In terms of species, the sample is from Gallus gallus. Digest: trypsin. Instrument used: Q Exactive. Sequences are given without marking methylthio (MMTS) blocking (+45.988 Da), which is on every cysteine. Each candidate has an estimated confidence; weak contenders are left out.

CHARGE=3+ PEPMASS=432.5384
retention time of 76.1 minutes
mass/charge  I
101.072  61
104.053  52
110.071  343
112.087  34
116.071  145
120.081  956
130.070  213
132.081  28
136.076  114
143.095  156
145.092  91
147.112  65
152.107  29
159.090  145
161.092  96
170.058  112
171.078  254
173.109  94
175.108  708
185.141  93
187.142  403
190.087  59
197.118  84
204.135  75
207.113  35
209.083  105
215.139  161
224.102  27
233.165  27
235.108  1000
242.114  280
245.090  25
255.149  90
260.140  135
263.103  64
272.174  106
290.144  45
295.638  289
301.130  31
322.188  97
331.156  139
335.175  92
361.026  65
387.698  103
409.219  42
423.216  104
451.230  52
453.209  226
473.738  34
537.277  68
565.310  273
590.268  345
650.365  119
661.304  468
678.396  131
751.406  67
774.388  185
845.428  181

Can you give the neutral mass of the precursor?
Computed: 1294.593 Da. Method: (m/z − 1.00728) × 3.

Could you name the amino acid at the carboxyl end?
R, arginine.

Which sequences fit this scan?
DFSTALAHYDR
Confidence: 99%

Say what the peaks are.
290.144 y2 +DR, 453.209 y3 +Y, 590.268 y4 +H, 295.638 y4²⁺, 661.304 y5 +A, 331.156 y5²⁺, 774.388 y6 +L, 387.698 y6²⁺, 845.428 y7 +A, 423.216 y7²⁺, 473.738 y8²⁺ +T, 263.103 b2 +DF, 245.090 b2-H2O, 235.108 a2, 301.130 int. HY, 322.188 int. LAH, 110.071 immonium H, 112.087 immonium R-NH3, 120.081 immonium F, 136.076 immonium Y

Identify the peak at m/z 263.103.
Peak m/z 263.103 -> b2: the first 2 residues (DF), charge 1+.

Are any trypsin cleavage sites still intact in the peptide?
Missed cleavages: none.

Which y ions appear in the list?
y2, y3, y4, y5, y6, y7 and y8.